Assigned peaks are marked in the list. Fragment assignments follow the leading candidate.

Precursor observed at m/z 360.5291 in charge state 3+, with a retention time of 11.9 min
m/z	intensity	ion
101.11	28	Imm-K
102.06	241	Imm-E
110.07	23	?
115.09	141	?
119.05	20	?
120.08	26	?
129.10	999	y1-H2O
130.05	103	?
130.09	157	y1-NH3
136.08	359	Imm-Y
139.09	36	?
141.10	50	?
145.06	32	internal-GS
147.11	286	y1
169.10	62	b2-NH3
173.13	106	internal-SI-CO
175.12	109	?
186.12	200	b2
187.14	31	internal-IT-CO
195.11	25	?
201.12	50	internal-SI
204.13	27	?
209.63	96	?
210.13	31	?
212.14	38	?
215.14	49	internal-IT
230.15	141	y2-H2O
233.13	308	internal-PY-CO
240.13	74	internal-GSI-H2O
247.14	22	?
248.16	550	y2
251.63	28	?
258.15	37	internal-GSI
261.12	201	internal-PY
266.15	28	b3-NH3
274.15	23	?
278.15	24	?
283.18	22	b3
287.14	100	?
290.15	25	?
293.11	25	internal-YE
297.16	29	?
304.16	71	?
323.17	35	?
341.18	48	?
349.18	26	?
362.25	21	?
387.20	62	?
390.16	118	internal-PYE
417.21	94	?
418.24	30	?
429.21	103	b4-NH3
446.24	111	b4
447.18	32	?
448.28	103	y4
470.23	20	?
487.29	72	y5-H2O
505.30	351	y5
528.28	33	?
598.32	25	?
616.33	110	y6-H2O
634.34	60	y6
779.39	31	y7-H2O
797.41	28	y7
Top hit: GKPYEGSITK
Confidence: 0.99
Modifications: none | Molecular formula: C48H78N12O16 | Monoisotopic mass: 1078.5659 Da | Mass error: -0.4 ppm | Matched intensity: 77% | Bonds covered: 7 of 9 | Neutral mass: 1078.565 Da

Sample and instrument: The sample was taken from Arabidopsis thaliana. Experimental condition: strain: Col-0; material: seedling nuclei; time: 15-day-old seedlings; medium: MS medium with 1% sucrose; extract: nuclear protein extract. Protein digestion was performed with trypsin. MS used: Q Exactive Plus.